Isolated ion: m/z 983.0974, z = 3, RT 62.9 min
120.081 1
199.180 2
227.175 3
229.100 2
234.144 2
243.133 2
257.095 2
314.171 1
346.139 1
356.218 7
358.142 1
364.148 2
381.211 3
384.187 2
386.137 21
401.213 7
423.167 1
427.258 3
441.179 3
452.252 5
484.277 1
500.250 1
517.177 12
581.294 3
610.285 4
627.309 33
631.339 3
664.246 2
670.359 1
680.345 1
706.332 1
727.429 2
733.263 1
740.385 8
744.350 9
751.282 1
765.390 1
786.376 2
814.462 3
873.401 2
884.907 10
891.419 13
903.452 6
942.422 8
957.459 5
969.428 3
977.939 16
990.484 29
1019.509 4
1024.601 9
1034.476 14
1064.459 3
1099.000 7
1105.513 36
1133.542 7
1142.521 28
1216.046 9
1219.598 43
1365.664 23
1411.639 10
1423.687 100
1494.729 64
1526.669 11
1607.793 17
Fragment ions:
234.144 → y2
381.211 → y3
452.252 → y4
581.294 → y5
744.350 → y6
891.419 → y7
1019.509 → y8
1133.542 → y9
1411.639 → y11
706.332 → y11++
1526.669 → y12
884.907 → y14++
942.422 → y15++
977.939 → y16++
1034.476 → y17++
1099.000 → y18++
1142.521 → y19++
1216.046 → y20++
257.095 → b2
386.137 → b3
517.177 → b4
664.246 → b5
751.282 → b6
1064.459 → b9
873.401 → y7-H2O
969.428 → y16-NH3++
733.263 → b6-H2O
229.100 → a2
358.142 → a3
314.171 → internal-EIA
346.139 → internal-FSE-H2O
364.148 → internal-FSE
120.081 → immonium F
Call: C[Pyro-carbamidomethyl]LEMFSEIADNKDDYNKFYEAFSK
Confidence: 0.75
Neutral mass: 2946.270 Da

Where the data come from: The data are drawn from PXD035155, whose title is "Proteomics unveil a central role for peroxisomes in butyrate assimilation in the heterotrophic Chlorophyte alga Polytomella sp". This one is from Polytomella sp. SAG 198.80. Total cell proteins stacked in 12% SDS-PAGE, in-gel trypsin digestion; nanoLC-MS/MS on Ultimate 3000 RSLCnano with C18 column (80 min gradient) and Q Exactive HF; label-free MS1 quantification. The sample: strain: SAG 198.80; material: cells; medium: HAP medium with acetate (1 gC/L); time: exponential growth phase. The peptides come from proteins digested with trypsin. Analysis was carried out on Q Exactive HF.